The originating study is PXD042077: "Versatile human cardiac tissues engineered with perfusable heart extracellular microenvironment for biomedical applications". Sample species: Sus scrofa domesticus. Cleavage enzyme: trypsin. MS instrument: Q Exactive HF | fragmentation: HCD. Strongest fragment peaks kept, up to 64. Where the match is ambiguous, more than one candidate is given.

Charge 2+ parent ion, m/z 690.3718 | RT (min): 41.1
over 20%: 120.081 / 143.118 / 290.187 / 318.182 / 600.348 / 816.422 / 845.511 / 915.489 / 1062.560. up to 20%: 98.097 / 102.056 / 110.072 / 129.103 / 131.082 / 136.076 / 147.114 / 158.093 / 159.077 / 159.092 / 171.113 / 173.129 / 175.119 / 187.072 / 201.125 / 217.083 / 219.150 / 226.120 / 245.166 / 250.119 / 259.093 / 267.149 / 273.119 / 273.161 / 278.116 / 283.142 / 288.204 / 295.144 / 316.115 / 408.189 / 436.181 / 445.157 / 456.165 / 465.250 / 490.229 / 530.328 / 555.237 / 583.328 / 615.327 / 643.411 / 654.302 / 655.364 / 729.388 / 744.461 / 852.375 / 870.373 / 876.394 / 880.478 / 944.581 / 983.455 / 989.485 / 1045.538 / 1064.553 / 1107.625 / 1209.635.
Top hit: (cam)-LFFVSEPQSIR
Confidence in the match: more likely than not, 80%
Neutral mass: 1378.729 Da
Peak identities: imm(E) 102.056 | imm(F) 120.081 | a1 143.118 | y1-NH3 158.093 | b1 171.113 | int(SI-CO) 173.129 | y1 175.119 | int(SI) 201.125 | int(SE) 217.083 | int(PQ) 226.120 | int(FF-CO) 267.149 | y2 288.204 | a2 290.187 | int(FF) 295.144 | b2 318.182 | b3 465.250 | y5 600.348 | y6 729.388 | y7 816.422 | y8 915.489 | y9-NH3 1045.538 | y9 1062.560 | y10 1209.635